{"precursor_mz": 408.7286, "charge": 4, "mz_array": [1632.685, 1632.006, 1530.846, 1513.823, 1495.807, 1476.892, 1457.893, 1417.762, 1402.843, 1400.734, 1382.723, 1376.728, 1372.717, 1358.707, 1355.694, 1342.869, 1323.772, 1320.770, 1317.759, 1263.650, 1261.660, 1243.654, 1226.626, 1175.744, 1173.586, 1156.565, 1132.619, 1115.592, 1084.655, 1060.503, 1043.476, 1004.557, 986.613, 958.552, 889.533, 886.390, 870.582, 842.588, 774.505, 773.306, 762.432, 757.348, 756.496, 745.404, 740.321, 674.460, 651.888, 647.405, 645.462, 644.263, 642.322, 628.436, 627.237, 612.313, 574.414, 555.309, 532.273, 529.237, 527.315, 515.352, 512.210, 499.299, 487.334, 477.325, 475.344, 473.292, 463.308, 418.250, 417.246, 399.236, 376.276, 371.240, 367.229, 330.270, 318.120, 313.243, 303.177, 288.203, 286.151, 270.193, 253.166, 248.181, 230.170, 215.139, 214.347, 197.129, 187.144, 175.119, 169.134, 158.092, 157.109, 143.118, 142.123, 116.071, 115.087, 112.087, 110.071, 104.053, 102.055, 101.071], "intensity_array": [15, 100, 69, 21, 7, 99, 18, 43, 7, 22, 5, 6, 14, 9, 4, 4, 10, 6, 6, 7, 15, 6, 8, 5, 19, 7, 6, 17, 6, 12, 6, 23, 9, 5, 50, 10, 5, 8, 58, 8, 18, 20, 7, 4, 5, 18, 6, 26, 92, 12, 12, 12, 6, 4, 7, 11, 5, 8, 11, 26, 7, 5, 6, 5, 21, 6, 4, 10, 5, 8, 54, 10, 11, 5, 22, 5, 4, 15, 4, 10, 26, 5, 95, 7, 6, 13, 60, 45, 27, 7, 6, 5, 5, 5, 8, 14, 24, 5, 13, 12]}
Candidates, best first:
  TLREQDDELRK[+229.1629] (0.99)
Mods: a TMT 6/10/11-plex tag on K11
Calculated monoisotopic mass: 1630.8841 Da
Intensity explained: 46%
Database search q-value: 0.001
Protein's organism: Homo sapiens
Peak annotations: 101.071 is Imm-Q, 102.055 is Imm-E, 112.087 is Imm-R-NH3, 187.144 is a2, 197.129 is b2-H2O, 215.139 is b2, 230.170 is whole tag, 371.240 is b3, 376.276 is y1, 399.236 is int(LRE), 515.352 is y2-NH3, 529.237 is int(REQD), 628.436 is y3-NH3, 645.462 is y3, 756.496 is y4-H2O, 774.505 is y4, 889.533 is y5, 1004.557 is y6, 1115.592 is y7-NH3, 1132.619 is y7, 1243.654 is y8-H2O, 1261.660 is y8, 1400.734 is y9-NH3, 1417.762 is y9, 1513.823 is y10-NH3, 1530.846 is y10

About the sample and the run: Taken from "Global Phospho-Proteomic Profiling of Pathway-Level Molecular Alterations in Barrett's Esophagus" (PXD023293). Species of origin: Homo sapiens. Sample details: material: esophageal biopsy; multiplexed: Barrett's esophagus, paired adjacent normal and non-Barrett's control biopsies. Digestion protease: trypsin. Instrument used: Q Exactive HF-X. Fragment peaks have been charge-reduced to 1+ wherever their charge could be determined.